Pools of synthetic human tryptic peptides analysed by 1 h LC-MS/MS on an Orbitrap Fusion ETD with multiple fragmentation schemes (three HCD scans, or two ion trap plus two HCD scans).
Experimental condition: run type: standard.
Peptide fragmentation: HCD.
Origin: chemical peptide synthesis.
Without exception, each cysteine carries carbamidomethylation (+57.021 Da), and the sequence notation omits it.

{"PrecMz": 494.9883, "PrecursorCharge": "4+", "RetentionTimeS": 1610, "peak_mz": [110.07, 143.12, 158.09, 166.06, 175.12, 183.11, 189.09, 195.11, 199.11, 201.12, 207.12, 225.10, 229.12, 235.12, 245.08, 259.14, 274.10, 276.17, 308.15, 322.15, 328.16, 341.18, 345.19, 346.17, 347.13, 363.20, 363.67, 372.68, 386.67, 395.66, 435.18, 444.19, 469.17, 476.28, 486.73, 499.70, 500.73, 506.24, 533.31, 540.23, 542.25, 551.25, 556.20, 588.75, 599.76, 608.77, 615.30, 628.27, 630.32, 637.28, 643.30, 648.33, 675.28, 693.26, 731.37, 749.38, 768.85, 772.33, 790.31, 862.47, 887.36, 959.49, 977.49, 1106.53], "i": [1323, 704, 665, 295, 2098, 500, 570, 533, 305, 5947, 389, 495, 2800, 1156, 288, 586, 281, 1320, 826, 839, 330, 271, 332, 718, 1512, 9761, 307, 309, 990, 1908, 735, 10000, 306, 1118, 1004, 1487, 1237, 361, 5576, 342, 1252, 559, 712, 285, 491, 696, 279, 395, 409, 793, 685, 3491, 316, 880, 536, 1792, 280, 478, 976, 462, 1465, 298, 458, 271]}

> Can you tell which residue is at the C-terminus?
R, that is, arginine.

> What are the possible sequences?
VEPPHSSHEDLTDGLSTR
Confidence in the match: 99%

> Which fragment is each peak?
| m/z | ion |
|---|---|
| 110.07 | imm H |
| 158.09 | y1-NH3+ |
| 175.12 | y1+ |
| 189.09 | internal ST |
| 195.11 | internal PP |
| 201.12 | a2+ |
| 207.12 | internal PH-CO |
| 225.10 | internal HS |
| 229.12 | b2+ |
| 235.12 | internal PH |
| 245.08 | internal ED |
| 259.14 | y2-NH3+ |
| 274.10 | internal TDG |
| 276.17 | y2+ |
| 322.15 | internal PHS |
| 345.19 | y3-H2O+ |
| 346.17 | y3-NH3+ |
| 363.20 | y3+ |
| 469.17 | internal SHED |
| 476.28 | y4+ |
| 500.73 | b9++ |
| 506.24 | internal PPHSS |
| 533.31 | y5+ |
| 630.32 | y6-H2O+ |
| 643.30 | internal PPHSSH |
| 648.33 | y6+ |
| 731.37 | y7-H2O+ |
| 749.38 | y7+ |
| 768.85 | y14-H2O++ |
| 862.47 | y8+ |
| 959.49 | y9-H2O+ |
| 977.49 | y9+ |
| 1106.53 | y10+ |

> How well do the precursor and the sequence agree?
The error is +0.3 ppm relative to the theoretical m/z of 494.9882.

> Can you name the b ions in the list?
b2 and b9.

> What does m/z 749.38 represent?
The peak at m/z 749.38 is y7+: the last 7 residues (TDGLSTR), charge 1+.